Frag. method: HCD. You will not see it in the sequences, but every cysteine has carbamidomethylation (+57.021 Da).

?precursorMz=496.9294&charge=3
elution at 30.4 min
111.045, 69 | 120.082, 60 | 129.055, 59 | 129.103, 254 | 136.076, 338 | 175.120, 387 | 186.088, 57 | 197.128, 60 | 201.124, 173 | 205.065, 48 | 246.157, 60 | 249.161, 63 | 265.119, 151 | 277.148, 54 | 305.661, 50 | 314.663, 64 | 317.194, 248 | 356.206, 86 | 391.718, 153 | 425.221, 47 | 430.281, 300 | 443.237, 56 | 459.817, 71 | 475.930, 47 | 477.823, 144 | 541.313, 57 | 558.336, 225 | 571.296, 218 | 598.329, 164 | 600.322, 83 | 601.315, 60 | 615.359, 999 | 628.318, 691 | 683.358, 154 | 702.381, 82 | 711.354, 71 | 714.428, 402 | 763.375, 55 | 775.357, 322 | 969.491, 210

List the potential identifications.
RQASQGM[Oxidation]VGQLAAR [99%]

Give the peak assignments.
175.120 → y1+
246.157 → y2+
317.194 → y3+
430.281 → y4+
558.336 → y5+
615.359 → y6+
714.428 → y7+
356.206 → b3+
443.237 → b4+
571.296 → b5+
628.318 → b6+
314.663 → b6++
775.357 → b7+
541.313 → y5-NH3+
598.329 → y6-NH3+
277.148 → b5-H2O++
305.661 → b6-H2O++
711.354 → b7-CH4SO+
600.322 → a6+
186.088 → int QG
205.065 → int GM[Oxidation]

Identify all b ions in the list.
b3, b4, b5, b6 and b7.

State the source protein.
RuvB-like 2 (RUVBL2, Q9Y230), residues 40 to 53.